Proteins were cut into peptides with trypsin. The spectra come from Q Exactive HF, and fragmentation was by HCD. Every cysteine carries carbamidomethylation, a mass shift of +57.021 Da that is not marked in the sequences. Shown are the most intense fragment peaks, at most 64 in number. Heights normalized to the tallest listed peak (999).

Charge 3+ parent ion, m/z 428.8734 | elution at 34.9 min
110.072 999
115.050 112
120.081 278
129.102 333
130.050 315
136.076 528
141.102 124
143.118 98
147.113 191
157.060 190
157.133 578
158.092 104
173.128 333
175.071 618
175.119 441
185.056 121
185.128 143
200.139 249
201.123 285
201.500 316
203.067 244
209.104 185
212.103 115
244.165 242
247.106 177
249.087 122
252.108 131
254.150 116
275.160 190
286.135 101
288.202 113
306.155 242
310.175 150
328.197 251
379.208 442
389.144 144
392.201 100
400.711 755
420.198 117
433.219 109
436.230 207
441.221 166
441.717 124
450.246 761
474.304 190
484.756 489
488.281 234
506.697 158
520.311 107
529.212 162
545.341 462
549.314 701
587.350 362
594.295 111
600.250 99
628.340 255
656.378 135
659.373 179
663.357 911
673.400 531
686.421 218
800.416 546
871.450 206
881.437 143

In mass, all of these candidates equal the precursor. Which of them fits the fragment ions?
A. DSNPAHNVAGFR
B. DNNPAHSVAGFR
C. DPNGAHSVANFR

(A)
Matched b and y ions stand at 12 for A, 5 for B and 2 for C.

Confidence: very high
Peak annotations: 110.072 Imm-H, 120.081 Imm-F, 158.092 y1-NH3, 175.071 a2, 175.119 y1, 185.056 b2-H2O, 203.067 b2, 209.104 internal AH, 212.103 internal NP, 252.108 internal HN, 275.160 y5^2+, 306.155 internal PAH, 379.208 y3, 392.201 y7-NH3^2+, 400.711 y7^2+, 420.198 internal NPAH, 433.219 y4-NH3, 436.230 y8^2+, 450.246 y4, 484.756 y9^2+, 549.314 y5, 663.357 y6, 800.416 y7, 871.450 y8